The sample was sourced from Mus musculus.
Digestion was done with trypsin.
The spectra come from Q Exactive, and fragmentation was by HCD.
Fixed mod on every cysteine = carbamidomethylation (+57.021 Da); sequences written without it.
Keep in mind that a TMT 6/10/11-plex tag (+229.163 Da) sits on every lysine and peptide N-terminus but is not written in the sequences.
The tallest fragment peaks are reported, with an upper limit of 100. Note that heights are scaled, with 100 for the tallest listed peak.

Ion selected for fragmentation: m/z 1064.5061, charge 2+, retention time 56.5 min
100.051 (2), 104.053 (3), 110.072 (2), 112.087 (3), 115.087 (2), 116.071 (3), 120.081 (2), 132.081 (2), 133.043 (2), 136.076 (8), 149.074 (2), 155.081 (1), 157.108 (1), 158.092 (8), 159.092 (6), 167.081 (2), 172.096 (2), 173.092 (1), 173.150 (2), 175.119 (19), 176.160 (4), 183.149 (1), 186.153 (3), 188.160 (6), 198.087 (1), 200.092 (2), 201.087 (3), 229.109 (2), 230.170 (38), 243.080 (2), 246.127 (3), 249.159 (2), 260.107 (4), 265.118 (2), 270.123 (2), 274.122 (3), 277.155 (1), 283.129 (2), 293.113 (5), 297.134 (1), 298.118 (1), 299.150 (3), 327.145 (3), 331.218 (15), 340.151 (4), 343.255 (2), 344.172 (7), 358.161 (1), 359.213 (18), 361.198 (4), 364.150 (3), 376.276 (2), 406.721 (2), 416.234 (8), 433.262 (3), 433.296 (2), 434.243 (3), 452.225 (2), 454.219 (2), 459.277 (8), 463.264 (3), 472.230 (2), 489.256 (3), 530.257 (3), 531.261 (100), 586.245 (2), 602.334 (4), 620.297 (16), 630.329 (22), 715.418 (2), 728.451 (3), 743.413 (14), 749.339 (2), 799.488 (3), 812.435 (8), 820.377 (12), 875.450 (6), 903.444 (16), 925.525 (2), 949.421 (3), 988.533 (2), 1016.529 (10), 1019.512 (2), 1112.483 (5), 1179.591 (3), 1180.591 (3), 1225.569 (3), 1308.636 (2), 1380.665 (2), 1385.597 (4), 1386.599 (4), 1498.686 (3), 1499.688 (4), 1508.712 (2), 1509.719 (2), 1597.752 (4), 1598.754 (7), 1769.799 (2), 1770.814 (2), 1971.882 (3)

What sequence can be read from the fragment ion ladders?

The precursor's neutral mass is 2126.998 Da, given m/z 1064.5061 and charge 2+.

y ladder, read from the C-terminal end, beginning with water plus a proton (19.018):
y1 175.119: +156.101 = R
y2 361.198: +186.079 = W
y3 489.256: +128.058 = Q
y4 620.297: +131.041 = M
y5 749.339: +129.042 = E
y6 820.377: +71.038 = A
y7 949.421: +129.044 = E
y8 1112.483: +163.062 = Y
y9 1225.569: +113.086 = L/I
y10 1385.597: +160.028 = C(+57.02)
y11 1498.686: +113.089 = L/I
y12 1597.752: +99.066 = V
y14 1769.799: +172.047 = a gap that may be D + G (this step gives no order)
Intact peptide (MH+) less the final y ion: 358.21 = E with the terminal +229.16

b series, reading in from the N-terminus, initial value a proton (1.007):
b1 359.213: +358.206 = E with the terminal +229.16
b2 416.234: +57.021 = G
b3 531.261: +115.027 = D
b4 630.329: +99.068 = V
b5 743.413: +113.084 = L/I
b6 903.444: +160.031 = C(+57.02)
b7 1016.529: +113.085 = L/I
b8 1179.591: +163.062 = Y
b9 1308.636: +129.045 = E
b11 1508.712: +200.076 = a gap that may be A + E (this step gives no order)

The peptide assignment is EGDVLCIYEAEMQWR, for which the calculated mass is 2126.997 Da. Telling L from I takes more than these masses.

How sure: 0.99
Peak labels:
  104.053 imm. M
  112.087 imm. R-17
  133.043 imm. C(cam)
  136.076 imm. Y
  157.108 y1-18
  158.092 y1-17
  159.092 imm. W
  173.092 internal-EA-28
  175.119 y1
  201.087 internal-EA
  230.170 intact tag
  246.127 internal-LC-28
  249.159 internal-IY-28
  260.107 internal-MQ
  265.118 internal-YE-28
  274.122 internal-LC
  277.155 internal-IY
  293.113 internal-YE
  331.218 a1
  344.172 y2-17
  359.213 b1
  361.198 y2
  364.150 internal-YEA
  416.234 b2
  472.230 y3-17
  489.256 y3
  531.261 b3
  602.334 a4
  620.297 y4
  630.329 b4
  715.418 a5
  743.413 b5
  749.339 y5
  820.377 y6
  875.450 a6
  903.444 b6
  949.421 y7
  988.533 a7
  1016.529 b7
  1112.483 y8
  1179.591 b8
  1180.591 b8 13C
  1225.569 y9
  1308.636 b9
  1385.597 y10
  1386.599 y10 13C
  1498.686 y11
  1499.688 y11 13C
  1508.712 b11
  1509.719 b11 13C
  1597.752 y12
  1598.754 y12 13C
  1769.799 y14
  1770.814 y14 13C